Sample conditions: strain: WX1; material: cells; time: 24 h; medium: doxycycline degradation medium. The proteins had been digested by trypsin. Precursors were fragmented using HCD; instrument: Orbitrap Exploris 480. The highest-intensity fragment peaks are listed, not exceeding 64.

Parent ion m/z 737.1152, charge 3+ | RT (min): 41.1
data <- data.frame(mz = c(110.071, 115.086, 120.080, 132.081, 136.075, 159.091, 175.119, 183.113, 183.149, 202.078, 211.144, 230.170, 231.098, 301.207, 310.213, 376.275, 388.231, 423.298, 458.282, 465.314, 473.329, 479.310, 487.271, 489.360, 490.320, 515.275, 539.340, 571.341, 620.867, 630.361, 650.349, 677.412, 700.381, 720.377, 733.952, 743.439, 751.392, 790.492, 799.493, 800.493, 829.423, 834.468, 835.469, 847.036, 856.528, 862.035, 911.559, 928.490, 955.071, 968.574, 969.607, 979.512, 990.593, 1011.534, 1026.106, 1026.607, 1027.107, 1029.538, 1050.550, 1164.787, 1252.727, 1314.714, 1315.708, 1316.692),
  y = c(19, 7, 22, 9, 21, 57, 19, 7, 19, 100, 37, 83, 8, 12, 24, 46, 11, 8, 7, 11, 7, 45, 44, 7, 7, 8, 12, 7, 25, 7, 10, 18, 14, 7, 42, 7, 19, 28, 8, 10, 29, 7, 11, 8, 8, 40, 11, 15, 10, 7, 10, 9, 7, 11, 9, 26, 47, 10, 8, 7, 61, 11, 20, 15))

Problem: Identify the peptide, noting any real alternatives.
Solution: [TMT6plex]-AADLK[TMT6plex]PGEILLLENVR
Match confidence: confident, 99%

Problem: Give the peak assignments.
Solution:
175.119 y1 +R
388.231 y3 +NV
630.361 y5 +LE
743.439 y6 +L
856.528 y7 +L
969.607 y8 +I
1252.727 y11 +PGE
862.035 y13^2+ +LK[TMT6plex]
955.071 y15^2+ +AD
301.207 b1 +[TMT6plex]-A
487.271 b3 +AD
479.310 b5^2+ +LK[TMT6plex]
620.867 b8^2+ +PGE
677.412 b9^2+ +I
733.952 b10^2+ +L
790.492 b11^2+ +L
847.036 b12^2+ +L
911.559 b13^2+ +E
968.574 b14^2+ +N
230.170 intact tag

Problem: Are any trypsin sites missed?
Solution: No site was missed.